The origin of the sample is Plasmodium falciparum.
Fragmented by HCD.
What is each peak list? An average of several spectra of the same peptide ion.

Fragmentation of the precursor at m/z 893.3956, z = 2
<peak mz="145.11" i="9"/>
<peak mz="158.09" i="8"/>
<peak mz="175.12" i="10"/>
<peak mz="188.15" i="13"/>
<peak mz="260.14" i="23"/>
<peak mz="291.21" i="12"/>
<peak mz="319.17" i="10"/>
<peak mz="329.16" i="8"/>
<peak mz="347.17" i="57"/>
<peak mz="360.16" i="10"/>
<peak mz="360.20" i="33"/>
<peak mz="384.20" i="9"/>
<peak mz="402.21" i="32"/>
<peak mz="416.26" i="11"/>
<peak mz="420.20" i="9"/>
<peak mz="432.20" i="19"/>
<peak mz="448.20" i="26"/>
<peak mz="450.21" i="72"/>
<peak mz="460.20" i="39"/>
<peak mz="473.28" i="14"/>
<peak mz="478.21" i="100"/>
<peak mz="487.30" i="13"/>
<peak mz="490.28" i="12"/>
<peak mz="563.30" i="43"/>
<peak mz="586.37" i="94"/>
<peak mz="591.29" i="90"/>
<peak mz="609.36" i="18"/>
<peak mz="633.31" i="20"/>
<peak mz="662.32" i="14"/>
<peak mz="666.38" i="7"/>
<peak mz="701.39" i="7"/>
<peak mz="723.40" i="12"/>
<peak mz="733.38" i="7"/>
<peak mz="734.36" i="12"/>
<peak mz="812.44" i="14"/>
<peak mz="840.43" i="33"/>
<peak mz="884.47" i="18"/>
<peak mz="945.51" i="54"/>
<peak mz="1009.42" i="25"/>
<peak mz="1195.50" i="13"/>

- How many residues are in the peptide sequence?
  Number of residues: 14.

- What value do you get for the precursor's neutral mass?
  1784.777 Da, which is the difference m/z − 1.00728 multiplied by 2.

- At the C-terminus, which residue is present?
  It is arginine (R).

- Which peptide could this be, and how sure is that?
  (itraq4)-DSMIWDC(cam)TC(cam)IGAGR, high, 99%

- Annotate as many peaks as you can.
  whole tag = 145.11, y1-NH3+ = 158.09, y1+ = 175.12, b1+ = 260.14, a2+ = 319.17, b2-H2O+ = 329.16, b2+ = 347.17, y4+ = 360.20, a3+ = 450.21, b3-H2O+ = 460.20, y5+ = 473.28, b3+ = 478.21, a4+ = 563.30, b4+ = 591.29, y6+ = 633.31, y7+ = 734.36, y9+ = 1009.42, y10+ = 1195.50